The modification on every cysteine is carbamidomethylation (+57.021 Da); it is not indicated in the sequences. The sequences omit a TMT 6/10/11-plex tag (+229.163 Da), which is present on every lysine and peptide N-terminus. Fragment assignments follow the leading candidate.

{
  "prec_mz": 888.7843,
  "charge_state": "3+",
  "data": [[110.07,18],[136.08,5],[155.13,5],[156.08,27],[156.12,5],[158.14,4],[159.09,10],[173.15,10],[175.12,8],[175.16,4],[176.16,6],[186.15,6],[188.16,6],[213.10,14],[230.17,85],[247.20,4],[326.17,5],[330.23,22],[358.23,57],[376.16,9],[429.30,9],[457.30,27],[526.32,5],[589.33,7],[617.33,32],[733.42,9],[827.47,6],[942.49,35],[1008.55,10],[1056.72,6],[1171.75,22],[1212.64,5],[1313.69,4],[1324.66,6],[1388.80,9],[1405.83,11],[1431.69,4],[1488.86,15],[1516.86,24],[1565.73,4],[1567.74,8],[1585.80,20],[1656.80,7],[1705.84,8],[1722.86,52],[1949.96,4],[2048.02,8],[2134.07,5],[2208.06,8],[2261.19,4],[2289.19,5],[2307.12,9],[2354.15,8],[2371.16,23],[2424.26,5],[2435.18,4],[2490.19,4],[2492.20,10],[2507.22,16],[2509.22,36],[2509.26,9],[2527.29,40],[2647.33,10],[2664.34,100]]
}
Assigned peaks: 156.08 (y(1)) | 213.10 (y(2)) | 376.16 (y(3)) | 733.42 (y(4)) | 1008.55 (y(6)) | 1722.86 (y(11)) | 2048.02 (y(14)) | 2208.06 (y(15)) | 2307.12 (y(16)) | 358.23 (b(1)) | 457.30 (b(2)) | 617.33 (b(3)) | 827.47 (b(5)) | 942.49 (b(6)) | 1212.64 (b(8)) | 1656.80 (b(11)) | 2289.19 (b(14)) | 2509.26 (b(16)) | 1705.84 (y(11)-NH3) | 1324.66 (b(9)-NH3) | 330.23 (a(1)) | 429.30 (a(2)) | 589.33 (a(3)) | 2261.19 (a(14)) | 2664.34 (precursor) | 326.17 (internal-PLD) | 110.07 (imm H) | 136.08 (imm Y) | 159.09 (imm W) | 230.17 (cleaved tag)
Call: QVCPLDNREWEFQKYGH
Match confidence: 99%
Modifications: only the fixed ones; Calculated mass: 2663.3320 Da; Intensity explained: 63%; Bond coverage: 11 of 16; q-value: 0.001; Precursor neutral mass: 2663.331 Da; Order taken from the database: P4-L5, N7-R8, E9-E11, F12-Q13

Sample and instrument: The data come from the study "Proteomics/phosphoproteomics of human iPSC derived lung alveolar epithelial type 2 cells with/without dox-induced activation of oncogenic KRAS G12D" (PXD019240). The sample was obtained from Homo sapiens. Conditions of this sample: strain: iPSC line with NKX2-1 GFP and SFTPC tdTomato reporters; material: iPSC-derived alveolar epithelial type 2 cells; genotype: doxycycline-inducible KRAS G12D in AAVS1; extract: whole proteome; tmt mix: doxycycline vs vehicle. Digestion of the proteins employed trypsin. MS instrument: Q Exactive HF-X. Note that fragments of known charge are reported as if singly charged.